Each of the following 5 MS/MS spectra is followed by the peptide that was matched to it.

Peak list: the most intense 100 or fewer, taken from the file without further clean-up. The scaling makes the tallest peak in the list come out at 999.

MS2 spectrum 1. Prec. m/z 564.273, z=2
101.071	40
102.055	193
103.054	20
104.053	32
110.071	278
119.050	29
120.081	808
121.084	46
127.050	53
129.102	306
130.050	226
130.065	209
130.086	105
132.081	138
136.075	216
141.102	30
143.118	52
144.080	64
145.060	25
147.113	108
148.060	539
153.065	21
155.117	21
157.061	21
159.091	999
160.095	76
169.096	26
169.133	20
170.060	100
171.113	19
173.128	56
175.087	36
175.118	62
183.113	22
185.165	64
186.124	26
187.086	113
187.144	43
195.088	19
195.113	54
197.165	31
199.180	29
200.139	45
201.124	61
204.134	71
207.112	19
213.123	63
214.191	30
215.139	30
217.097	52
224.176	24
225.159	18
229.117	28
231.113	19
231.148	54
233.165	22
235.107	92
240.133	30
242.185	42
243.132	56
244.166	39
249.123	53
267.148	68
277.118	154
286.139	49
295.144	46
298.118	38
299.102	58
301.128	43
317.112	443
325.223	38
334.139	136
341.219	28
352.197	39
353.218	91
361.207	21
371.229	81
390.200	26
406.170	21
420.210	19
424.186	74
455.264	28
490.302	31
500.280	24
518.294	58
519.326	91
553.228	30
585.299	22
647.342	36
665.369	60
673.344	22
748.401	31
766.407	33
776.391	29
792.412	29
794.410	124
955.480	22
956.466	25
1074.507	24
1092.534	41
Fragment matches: y1+ +E = 148.060, y2+ +W = 334.139, b2+ +KI = 242.185, b3+ +E = 371.229, b4+ +F = 518.294, b5+ +F = 665.369, b6+ +E = 794.410, y1-H2O+ = 130.050, b2-H2O+ = 224.176, b2-NH3+ = 225.159, b3-H2O+ = 353.218, b4-H2O+ = 500.280, b6-H2O+ = 776.391, a2+ = 214.191, a4+ = 490.302, a6+ = 766.407, internal IEF = 390.200, internal EFF = 424.186, internal EFFE = 553.228, Imm-E = 102.055, Imm-F = 120.081, Imm-W = 159.091, Imm-F iso1 = 121.084, Imm-W iso1 = 160.095
Leading candidate: KIEFFEWE [0.99]

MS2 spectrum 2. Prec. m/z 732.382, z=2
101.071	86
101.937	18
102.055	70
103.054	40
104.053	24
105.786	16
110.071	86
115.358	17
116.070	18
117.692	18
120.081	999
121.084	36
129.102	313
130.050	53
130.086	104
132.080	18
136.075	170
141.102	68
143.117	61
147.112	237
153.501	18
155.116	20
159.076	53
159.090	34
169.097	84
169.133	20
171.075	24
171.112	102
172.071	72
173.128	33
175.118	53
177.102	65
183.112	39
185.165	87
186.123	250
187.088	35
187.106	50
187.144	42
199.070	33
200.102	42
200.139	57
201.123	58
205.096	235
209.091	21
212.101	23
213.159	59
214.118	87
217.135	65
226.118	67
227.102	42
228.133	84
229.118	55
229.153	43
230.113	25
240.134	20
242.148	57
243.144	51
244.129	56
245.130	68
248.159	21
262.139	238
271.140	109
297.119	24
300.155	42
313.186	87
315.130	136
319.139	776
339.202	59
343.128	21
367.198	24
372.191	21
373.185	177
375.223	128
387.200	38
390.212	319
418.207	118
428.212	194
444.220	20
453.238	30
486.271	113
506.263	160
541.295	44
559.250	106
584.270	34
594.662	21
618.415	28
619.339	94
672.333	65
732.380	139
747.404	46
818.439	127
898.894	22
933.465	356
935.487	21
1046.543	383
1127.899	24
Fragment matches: y1+ +K = 147.112, y2+ +D = 262.139, y3+ +I = 375.223, y4+ +M = 506.263, y6+ +QL = 747.404, y7+ +A = 818.439, y8+ +D = 933.465, y9+ +I = 1046.543, b2+ +FG = 205.096, b3+ +N = 319.139, b4+ +V = 418.207, y1-H2O+ = 129.102, y1-NH3+ = 130.086, y2-H2O+ = 244.129, b2-H2O+ = 187.088, a2+ = 177.102, a4+ = 390.212, precursor++ = 732.380, internal GN = 172.071, internal VI-CO = 185.165, internal NV-CO = 186.123, internal AQ = 200.102, internal ID-CO = 201.123, internal VI = 213.159, internal NV = 214.118, internal LM-CO = 217.135, internal ID = 229.118, internal QL = 242.148, internal LM = 245.130, internal GNV = 271.140, internal IDA = 300.155, internal AQL = 313.186, internal DAQ = 315.130, internal IDAQ = 428.212, internal QLMI = 486.271, Imm-Q = 101.071, Imm-M = 104.053, Imm-F = 120.081, Imm-F iso1 = 121.084
Leading candidate: FGNVIDAQLMIDK [0.99]

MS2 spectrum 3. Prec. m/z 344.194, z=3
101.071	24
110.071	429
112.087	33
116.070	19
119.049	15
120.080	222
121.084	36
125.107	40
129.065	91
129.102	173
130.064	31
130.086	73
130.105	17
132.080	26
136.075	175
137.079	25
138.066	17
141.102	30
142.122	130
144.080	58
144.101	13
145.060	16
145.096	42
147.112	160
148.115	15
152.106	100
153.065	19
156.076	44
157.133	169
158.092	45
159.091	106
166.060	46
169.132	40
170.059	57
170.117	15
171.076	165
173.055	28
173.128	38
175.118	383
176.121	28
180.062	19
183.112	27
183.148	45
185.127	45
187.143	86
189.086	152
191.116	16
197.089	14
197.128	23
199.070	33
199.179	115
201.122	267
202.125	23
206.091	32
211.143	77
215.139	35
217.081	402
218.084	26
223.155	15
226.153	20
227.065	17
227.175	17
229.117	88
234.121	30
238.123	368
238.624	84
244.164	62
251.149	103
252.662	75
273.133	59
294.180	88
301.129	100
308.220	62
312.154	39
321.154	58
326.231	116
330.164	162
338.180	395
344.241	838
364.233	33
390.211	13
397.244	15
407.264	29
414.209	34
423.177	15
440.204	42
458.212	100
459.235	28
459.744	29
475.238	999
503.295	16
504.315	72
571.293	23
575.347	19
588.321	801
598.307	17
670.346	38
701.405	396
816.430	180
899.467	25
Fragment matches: y1+ +R = 175.118, y2+ +Y = 338.180, y3+ +H = 475.238, y3++ = 238.123, y4+ +L = 588.321, y5+ +L = 701.405, y6+ +D = 816.430, b2+ +LT = 215.139, b3+ +D = 330.164, y1-NH3+ = 158.092, y2-NH3+ = 321.154, y3-NH3+ = 458.212, y4-NH3+ = 571.293, y7-H2O+ = 899.467, b2-H2O+ = 197.128, b3-H2O+ = 312.154, a2+ = 187.143, internal TD-CO = 189.086, internal TD-H2O = 199.070, internal LL-CO = 199.179, internal DL-CO = 201.122, internal TD = 217.081, internal LH-CO = 223.155, internal LL = 227.175, internal DL = 229.117, internal LH = 251.149, internal HY-CO = 273.133, internal HY = 301.129, internal LLH = 364.233, internal LHY = 414.209, Imm-H = 110.071, Imm-R-NH3 = 112.087, Imm-Y = 136.075, Imm-Y iso1 = 137.079, y1+ iso1 = 176.121, internal DL-CO iso1 = 202.125, internal TD iso1 = 218.084, y3++ iso1 = 238.624
Leading candidate: LTDLLHYR [0.99]

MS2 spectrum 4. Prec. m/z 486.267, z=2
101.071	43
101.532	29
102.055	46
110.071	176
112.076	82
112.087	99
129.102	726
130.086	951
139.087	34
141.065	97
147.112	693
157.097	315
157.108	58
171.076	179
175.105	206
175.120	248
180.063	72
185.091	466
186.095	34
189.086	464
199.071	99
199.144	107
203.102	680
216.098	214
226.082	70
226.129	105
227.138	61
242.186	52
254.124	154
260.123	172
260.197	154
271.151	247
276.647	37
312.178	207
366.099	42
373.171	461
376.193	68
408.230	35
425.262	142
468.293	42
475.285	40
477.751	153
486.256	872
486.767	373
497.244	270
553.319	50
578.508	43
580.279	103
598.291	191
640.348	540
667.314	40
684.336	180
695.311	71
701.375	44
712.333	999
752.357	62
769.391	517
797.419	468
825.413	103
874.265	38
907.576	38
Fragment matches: y1+ +K = 147.112, y2+ +L = 260.197, y4+ +TN = 475.285, y6+ +PE = 701.375, b2+ +RN = 271.151, b4+ +PE = 497.244, b5+ +T = 598.291, b6+ +N = 712.333, b7+ +L = 825.413, y1-H2O+ = 129.102, y1-NH3+ = 130.086, y2-H2O+ = 242.186, y7-H2O+ = 797.419, b2-NH3+ = 254.124, b5-H2O+ = 580.279, b6-NH3+ = 695.311, a6+ = 684.336, precursor-NH3++ = 477.751, Imm-E = 102.055, Imm-R-NH3 = 112.087
Leading candidate: RNPETNLK [0.99]

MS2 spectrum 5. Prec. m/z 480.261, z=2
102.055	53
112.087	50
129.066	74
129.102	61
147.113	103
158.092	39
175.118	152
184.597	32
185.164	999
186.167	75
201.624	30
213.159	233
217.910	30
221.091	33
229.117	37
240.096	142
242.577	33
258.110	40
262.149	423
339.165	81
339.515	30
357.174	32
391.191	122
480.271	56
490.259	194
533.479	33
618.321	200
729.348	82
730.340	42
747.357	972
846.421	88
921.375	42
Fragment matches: y1+ +R = 175.118, y2+ +S = 262.149, y3+ +E = 391.191, y4+ +V = 490.259, y5+ +Q = 618.321, y6+ +E = 747.357, y7+ +V = 846.421, b2+ +LV = 213.159, y1-NH3+ = 158.092, y6-H2O+ = 729.348, y6-NH3+ = 730.340, a2+ = 185.164, internal VE = 229.117, internal VEQ-H2O = 339.165, internal VEQ = 357.174, Imm-E = 102.055, Imm-R-NH3 = 112.087, a2+ iso1 = 186.167
Leading candidate: LVEQVESR [0.99]

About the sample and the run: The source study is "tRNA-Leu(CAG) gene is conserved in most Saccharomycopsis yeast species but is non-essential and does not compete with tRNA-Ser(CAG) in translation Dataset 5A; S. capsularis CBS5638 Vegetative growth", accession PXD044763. Taxon: Saccharomycopsis capsularis. The study asks whether the tRNA-Leu(CAG) gene retained in Saccharomycopsis yeasts takes part in translation of CUG codons, which are normally read as serine. This dataset holds proteomics of S. capsularis strain CBS5638 grown vegetatively, with peptide fractions and a whole cell lysate analysed to check whether CUG sites are translated as Ser or Leu. Cells scraped from YPD agar; Preomics iST lysis, LysC/trypsin digestion, with or without iST column fractionation; C18 nanoLC (60 or 180 min gradient) on Q Exactive, data-dependent top-12 HCD. Protease: trypsin. Measured on Q Exactive. Multiply charged fragments may be listed at their singly charged m/z, since the data were charge-deconvoluted.